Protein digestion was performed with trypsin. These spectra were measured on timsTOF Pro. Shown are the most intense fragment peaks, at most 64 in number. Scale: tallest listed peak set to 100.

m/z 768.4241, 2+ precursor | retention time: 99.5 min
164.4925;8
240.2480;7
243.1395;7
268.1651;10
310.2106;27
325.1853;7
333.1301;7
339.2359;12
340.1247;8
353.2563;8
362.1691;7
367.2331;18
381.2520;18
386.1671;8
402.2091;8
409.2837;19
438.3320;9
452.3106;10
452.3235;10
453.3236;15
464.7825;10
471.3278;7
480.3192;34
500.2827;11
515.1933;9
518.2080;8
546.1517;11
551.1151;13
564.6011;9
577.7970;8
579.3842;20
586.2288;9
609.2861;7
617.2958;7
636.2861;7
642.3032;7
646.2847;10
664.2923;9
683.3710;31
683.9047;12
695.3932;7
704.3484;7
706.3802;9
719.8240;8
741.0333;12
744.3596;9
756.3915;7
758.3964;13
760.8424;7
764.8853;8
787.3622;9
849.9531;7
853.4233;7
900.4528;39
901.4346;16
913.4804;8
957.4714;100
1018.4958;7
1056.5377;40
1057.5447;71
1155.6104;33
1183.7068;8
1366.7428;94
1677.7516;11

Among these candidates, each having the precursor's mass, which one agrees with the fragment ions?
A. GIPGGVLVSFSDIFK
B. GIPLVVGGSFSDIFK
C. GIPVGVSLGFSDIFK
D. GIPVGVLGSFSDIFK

Candidate B: GIPLVVGGSFSDIFK. The b and y ions that match come to 4 for A, 10 for B, 4 for C and 5 for D.

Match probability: 99%
Explained peaks:
  756.3915 y(6)
  900.4528 y(8)
  957.4714 y(9)
  1056.5377 y(10)
  1155.6104 y(11)
  683.3710 y(13)^2+
  268.1651 b(3)
  381.2520 b(4)
  480.3192 b(5)
  579.3842 b(6)
  353.2563 a(4)
  452.3235 a(5)
  310.2106 internal-PLV
  409.2837 internal-PLVV